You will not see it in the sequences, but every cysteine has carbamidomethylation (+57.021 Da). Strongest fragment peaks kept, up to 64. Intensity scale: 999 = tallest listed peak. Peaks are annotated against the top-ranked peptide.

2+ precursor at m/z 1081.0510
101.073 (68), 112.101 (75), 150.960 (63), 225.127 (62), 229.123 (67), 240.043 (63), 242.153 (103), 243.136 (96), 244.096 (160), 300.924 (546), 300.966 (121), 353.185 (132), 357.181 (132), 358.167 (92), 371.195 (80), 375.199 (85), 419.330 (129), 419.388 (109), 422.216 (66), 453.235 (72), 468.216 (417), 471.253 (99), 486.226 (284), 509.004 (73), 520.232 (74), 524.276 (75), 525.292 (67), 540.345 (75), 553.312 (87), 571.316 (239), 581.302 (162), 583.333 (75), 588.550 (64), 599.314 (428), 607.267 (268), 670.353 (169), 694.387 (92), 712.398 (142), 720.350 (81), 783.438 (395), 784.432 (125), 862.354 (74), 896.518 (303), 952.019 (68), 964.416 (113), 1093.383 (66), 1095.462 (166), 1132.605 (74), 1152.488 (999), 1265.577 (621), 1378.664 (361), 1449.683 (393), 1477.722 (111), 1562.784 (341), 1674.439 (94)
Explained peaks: 520.23 y4 | 607.27 y5 +S | 720.35 y6 +I | 964.42 y8 +DE | 1095.46 y9 +M | 1152.49 y10 +G | 1265.58 y11 +L | 1378.66 y12 +I | 1449.68 y13 +A | 1562.78 y14 +I | 243.14 b2 +EL | 371.20 b3 +Q | 486.23 b4 +D | 599.31 b5 +I | 712.40 b6 +I | 783.44 b7 +A | 896.52 b8 +I | 225.13 b2-H2O | 353.19 b3-H2O | 468.22 b4-H2O | 581.30 b5-H2O | 694.39 b6-H2O | 571.32 a5 | 229.12 int. DI | 242.15 int. LQ | 244.10 int. QD | 357.18 int. LQD | 358.17 int. DEI | 101.07 Q immonium
Best hit: ELQDIIAILGMDEISDEEK
Probability: 0.99
Not ruled out: nothing close
Mods: none; Error: +17.0 ppm; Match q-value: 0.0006; Protein: ATP synthase subunit beta (atpD, A0A2X0QPK8); Observed mass: 2160.087 Da; Residues whose order the peaks leave open: E1-L2, D12-E13, D16-K19

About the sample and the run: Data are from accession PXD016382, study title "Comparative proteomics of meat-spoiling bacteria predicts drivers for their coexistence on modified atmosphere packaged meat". Experimental condition: material: bacterial cells; medium: meat simulation medium; time: exponential growth phase. Protein digestion was performed with trypsin. These are HCD spectra acquired on Q Exactive HF-X.